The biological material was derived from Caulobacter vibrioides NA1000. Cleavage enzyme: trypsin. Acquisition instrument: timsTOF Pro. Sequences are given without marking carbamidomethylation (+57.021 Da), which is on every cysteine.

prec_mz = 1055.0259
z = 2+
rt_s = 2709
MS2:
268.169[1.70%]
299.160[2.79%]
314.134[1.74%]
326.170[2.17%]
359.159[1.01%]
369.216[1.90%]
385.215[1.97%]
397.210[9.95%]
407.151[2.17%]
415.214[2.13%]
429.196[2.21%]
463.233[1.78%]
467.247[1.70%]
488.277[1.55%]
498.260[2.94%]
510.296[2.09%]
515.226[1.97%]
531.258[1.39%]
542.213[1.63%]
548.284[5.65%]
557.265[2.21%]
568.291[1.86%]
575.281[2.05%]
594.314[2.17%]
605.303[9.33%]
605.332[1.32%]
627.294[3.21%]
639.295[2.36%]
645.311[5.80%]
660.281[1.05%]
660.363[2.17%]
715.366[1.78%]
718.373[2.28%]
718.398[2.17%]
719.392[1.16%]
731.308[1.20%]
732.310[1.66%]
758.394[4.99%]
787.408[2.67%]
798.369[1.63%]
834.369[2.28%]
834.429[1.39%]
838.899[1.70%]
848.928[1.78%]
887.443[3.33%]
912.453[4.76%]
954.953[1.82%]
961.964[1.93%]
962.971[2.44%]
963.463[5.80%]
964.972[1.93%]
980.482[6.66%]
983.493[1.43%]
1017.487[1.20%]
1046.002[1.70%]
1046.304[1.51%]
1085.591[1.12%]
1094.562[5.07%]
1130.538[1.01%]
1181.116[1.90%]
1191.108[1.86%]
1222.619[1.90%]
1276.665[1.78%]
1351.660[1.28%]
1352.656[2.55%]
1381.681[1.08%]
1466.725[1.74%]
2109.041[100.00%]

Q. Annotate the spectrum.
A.
385.215 y3+
548.284 y4+
605.303 y5+
718.398 y6+
980.482 y8+
1222.619 y10+
1351.660 y11+
912.453 y15++
962.971 y16++
415.214 b4+
645.311 b6+
758.394 b7+
887.443 b8+
531.258 y4-NH3+
963.463 y8-NH3+
838.899 y14-H2O++
268.169 b3-H2O+
397.210 b4-H2O+
498.260 b5-H2O+
627.294 b6-H2O+
1046.002 precursor-H2O++
2109.041 precursor+

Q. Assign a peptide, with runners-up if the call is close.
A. ALTETELEELFDLGYHTK (99%)

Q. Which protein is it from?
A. Adenylosuccinate lyase (CCNA_02572, A0A0H3CCG5), residues 405 to 422.

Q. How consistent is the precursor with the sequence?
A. Calculated m/z: 1055.0230; error: +2.8 ppm.

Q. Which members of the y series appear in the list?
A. y3, y4, y5, y6, y8, y10, y11, y15 and y16.

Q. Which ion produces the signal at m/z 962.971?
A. For m/z 962.971, the assignment is y16++: the last 16 residues (TETELEELFDLGYHTK), charge 2+.